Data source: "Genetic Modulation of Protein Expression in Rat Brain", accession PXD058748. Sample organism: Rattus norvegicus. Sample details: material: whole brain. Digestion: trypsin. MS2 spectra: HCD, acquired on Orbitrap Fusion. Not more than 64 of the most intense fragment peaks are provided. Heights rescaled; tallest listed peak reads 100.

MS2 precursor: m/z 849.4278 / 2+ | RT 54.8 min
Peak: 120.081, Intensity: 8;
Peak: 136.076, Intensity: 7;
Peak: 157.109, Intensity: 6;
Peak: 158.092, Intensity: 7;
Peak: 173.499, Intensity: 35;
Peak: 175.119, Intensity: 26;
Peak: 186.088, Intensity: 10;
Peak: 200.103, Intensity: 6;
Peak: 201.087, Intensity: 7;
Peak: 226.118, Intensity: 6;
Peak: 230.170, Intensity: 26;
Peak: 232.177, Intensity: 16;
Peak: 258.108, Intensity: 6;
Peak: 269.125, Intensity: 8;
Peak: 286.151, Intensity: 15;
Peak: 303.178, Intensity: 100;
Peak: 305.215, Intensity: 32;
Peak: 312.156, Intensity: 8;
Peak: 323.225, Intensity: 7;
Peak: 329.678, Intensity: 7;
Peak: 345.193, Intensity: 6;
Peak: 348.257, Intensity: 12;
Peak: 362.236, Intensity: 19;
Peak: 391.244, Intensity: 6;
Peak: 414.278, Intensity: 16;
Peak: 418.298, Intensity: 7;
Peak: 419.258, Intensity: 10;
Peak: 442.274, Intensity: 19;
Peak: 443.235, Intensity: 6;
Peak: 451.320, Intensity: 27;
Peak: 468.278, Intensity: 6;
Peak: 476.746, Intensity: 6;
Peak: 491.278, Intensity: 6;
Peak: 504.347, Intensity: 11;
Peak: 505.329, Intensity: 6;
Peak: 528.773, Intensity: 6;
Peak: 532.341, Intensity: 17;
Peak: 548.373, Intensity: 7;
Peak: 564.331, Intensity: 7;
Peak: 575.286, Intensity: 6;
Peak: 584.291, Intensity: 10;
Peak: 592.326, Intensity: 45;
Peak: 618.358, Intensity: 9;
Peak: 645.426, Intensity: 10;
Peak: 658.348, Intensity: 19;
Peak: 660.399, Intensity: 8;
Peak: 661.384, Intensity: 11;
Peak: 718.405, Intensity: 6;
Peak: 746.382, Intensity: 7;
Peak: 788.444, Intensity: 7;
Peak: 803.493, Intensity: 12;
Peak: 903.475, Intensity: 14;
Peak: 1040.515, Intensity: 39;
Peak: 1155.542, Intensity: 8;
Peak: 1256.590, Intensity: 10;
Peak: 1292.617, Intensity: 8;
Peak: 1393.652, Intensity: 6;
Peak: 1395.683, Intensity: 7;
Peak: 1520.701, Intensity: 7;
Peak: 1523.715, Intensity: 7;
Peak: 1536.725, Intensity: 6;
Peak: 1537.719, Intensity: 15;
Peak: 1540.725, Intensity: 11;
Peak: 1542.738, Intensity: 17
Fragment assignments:
* 120.08 = F immonium
* 157.11 = y1-18
* 158.09 = y1-17
* 175.12 = y1
* 286.15 = y2-17
* 303.18 = y2
* 305.22 = tag ion
* 414.28 = a1
* 442.27 = b1
* 476.75 = b5(2+)
* 575.29 = b7-18(2+)
* 584.29 = b7(2+)
* 658.35 = b3
* 746.38 = y6
* 1040.52 = y8
* 1155.54 = y9
* 1256.59 = y10
* 1395.68 = b9
Assignment: [TMTpro]-HTDFFSQLDQR
Estimated probability: 0.98
Elemental formula: C69[13C]7H113N19[15N]2O23; Monoisotopic mass: 1696.8494 Da; Precursor mass error: -4.9 ppm; Matched intensity: 40%; Bonds covered: 7 of 10; Observed mass: 1696.841 Da; Order taken from the database: S6-Q7, L8-D9